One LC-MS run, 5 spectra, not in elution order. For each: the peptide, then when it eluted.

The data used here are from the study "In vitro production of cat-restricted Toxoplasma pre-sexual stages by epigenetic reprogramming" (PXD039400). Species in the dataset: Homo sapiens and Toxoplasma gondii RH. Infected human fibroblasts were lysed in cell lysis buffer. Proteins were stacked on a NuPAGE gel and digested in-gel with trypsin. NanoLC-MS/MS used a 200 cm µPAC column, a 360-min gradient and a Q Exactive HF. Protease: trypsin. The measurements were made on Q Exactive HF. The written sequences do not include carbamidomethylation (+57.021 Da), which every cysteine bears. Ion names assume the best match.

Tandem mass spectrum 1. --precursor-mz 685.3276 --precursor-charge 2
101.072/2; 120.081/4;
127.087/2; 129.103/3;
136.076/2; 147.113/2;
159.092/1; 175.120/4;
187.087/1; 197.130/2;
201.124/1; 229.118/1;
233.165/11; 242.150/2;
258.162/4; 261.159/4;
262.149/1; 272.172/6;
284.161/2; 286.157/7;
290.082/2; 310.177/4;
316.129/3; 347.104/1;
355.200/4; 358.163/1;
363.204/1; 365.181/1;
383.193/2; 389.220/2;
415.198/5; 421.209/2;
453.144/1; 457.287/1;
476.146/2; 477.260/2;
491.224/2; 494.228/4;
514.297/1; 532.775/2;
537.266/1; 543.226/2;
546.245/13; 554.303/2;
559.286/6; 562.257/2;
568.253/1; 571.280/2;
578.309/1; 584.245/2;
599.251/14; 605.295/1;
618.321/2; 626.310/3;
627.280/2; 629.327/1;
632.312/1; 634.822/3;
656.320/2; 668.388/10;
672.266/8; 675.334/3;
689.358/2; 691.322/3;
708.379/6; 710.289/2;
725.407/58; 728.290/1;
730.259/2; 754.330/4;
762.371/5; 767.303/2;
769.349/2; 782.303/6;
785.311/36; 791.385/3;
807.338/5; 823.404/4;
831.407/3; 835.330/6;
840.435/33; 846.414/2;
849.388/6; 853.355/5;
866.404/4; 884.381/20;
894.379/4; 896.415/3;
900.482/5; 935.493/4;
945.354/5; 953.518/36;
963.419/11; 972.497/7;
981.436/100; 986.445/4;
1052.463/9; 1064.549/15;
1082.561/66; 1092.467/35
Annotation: 981.44 -> y8+, 785.31 -> y6+, 1092.47 -> y9-NH3+, 884.38 -> y7+, 599.25 -> y4+, 546.25 -> y9-H2O++, 233.17 -> a2+, 963.42 -> y8-H2O+, 672.27 -> PVGECE internal, 120.08 -> Imm-F, 310.18 -> y2+, 261.16 -> b2+, 129.10 -> y1-H2O+, 543.23 -> PVGEC internal, 136.08 -> Imm-Y, 383.19 -> PVGE internal, 147.11 -> y1+, 491.22 -> y8++, 710.29 -> y5-H2O+, 767.30 -> y6-H2O+, 421.21 -> y3-H2O+, 389.22 -> b3+, 101.07 -> Imm-Q, 476.15 -> GECE internal, 347.10 -> GEC internal, 453.14 -> CEY internal, 728.29 -> y5+
Interpretation: FIQPVGECEYK [99%]
Likely interfering peptide: VWELDGPNGKPR [z=2] - 175.12 -> y1+, 272.17 -> y2+, 286.16 -> b2+, 415.20 -> b3+, 457.29 -> y4+, 668.39 -> y6+, 725.41 -> y7+, 840.44 -> y8+, 953.52 -> y9+, 1082.56 -> y10+
tR = 60.8 min

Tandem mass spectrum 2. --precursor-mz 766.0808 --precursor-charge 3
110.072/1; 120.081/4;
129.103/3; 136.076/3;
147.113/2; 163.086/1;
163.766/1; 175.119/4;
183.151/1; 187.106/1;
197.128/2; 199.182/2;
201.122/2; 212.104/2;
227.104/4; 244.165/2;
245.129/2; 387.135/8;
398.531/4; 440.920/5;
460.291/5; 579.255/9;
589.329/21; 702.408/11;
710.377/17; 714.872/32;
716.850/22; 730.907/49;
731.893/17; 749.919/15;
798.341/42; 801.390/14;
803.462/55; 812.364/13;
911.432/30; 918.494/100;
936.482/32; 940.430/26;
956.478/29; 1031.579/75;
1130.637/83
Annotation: 918.49 -> y8+, 1130.64 -> y10+, 1031.58 -> y9+, 803.46 -> y7+, 940.43 -> b9+, 589.33 -> y5+, 812.36 -> b8+, 702.41 -> y6+, 387.14 -> PEC internal, 460.29 -> y4+, 227.10 -> PE internal, 175.12 -> y1+
Interpretation: AAPECPSVQLLVIDTLEATLR [99%]
tR = 379.8 min

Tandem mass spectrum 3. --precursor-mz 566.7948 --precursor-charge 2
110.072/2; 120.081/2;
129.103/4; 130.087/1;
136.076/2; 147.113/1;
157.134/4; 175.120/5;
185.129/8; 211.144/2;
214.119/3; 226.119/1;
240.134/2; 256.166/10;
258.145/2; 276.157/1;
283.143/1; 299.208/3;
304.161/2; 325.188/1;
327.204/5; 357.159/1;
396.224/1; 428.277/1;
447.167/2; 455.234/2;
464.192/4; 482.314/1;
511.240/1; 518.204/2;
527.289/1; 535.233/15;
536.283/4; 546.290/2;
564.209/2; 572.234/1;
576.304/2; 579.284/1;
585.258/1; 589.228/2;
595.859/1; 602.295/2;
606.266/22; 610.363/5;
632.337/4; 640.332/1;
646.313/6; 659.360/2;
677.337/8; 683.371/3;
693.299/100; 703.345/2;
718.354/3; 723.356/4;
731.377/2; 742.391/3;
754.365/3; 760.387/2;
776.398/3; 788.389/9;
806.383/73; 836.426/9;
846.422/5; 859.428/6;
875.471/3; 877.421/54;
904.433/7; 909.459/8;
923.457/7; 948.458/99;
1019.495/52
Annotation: 693.30 -> y6+, 948.46 -> y9+, 806.38 -> y7+, 877.42 -> y8+, 1019.50 -> y10+, 606.27 -> y5+, 535.23 -> y4+, 256.17 -> b3+, 185.13 -> b2+, 175.12 -> y1+, 327.20 -> b4+, 157.13 -> a2+, 464.19 -> y3+, 299.21 -> a4+, 214.12 -> AAA internal, 447.17 -> y3-NH3+, 518.20 -> y4-NH3+, 304.16 -> y2+
Interpretation: IAAALSAACER [99%]
tR = 53.0 min

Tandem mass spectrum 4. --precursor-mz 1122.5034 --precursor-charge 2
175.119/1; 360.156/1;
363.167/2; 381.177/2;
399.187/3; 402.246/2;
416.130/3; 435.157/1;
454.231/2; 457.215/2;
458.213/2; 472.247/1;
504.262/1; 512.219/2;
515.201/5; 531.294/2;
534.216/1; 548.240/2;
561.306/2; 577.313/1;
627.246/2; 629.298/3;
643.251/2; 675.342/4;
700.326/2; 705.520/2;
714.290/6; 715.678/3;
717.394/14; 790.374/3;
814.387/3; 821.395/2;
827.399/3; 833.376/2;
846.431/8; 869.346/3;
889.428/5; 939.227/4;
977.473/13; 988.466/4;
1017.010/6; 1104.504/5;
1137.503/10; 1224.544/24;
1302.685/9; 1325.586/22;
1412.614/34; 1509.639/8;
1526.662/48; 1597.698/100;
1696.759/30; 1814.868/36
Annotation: 1597.70 -> y14+, 1526.66 -> y13+, 1412.61 -> y12+, 1696.76 -> y15+, 1224.54 -> y10+, 1325.59 -> y11+, 717.39 -> y6+, 977.47 -> y8+, 1137.50 -> y9+, 1509.64 -> y13-NH3+, 846.43 -> y7+, 399.19 -> b4-H2O+, 629.30 -> b6-H2O+, 814.39 -> b8-H2O+, 548.24 -> b5+, 531.29 -> y4+, 700.33 -> b7-H2O+, 402.25 -> y3+, 175.12 -> y1+
Interpretation: EISSMVANSTSCMESVEQVR [99%]
tR = 122.4 min

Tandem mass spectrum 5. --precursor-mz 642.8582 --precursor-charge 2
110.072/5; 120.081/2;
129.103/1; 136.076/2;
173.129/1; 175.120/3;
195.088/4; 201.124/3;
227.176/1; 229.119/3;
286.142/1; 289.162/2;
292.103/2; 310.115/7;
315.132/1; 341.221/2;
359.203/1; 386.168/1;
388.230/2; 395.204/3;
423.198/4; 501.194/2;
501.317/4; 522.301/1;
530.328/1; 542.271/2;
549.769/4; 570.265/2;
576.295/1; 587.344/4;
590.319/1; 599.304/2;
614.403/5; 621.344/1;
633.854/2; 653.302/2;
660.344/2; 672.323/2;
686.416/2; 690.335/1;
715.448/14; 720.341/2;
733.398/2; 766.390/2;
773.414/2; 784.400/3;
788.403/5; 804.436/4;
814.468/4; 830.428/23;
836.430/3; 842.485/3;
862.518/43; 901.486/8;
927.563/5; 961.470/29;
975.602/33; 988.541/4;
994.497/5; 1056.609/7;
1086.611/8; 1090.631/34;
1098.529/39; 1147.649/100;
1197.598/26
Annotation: 1147.65 -> y11+, 862.52 -> y8+, 1090.63 -> y10+, 975.60 -> y9+, 715.45 -> y7+, 310.12 -> b3+, 614.40 -> y6+, 110.07 -> Imm-H, 423.20 -> b4+, 501.32 -> y5+, 195.09 -> b2+, 395.20 -> a4+, 784.40 -> b7+, 175.12 -> y1+, 292.10 -> b3-H2O+, 766.39 -> b7-H2O+, 289.16 -> y3+, 570.27 -> b5+, 120.08 -> Imm-F, 542.27 -> a5+, 633.85 -> parent-H2O++, 653.30 -> b6-H2O+, 388.23 -> y4+, 227.18 -> IL internal, 286.14 -> GDI internal
Interpretation: HGDIFTILVGGR [99%]
Likely interfering peptide: LDAENAIVHMGGQWLGGR [z=3] - 229.12 -> b2+, 830.43 -> y8+, 961.47 -> y9+, 1098.53 -> y10+, 1197.60 -> y11+
tR = 203.3 min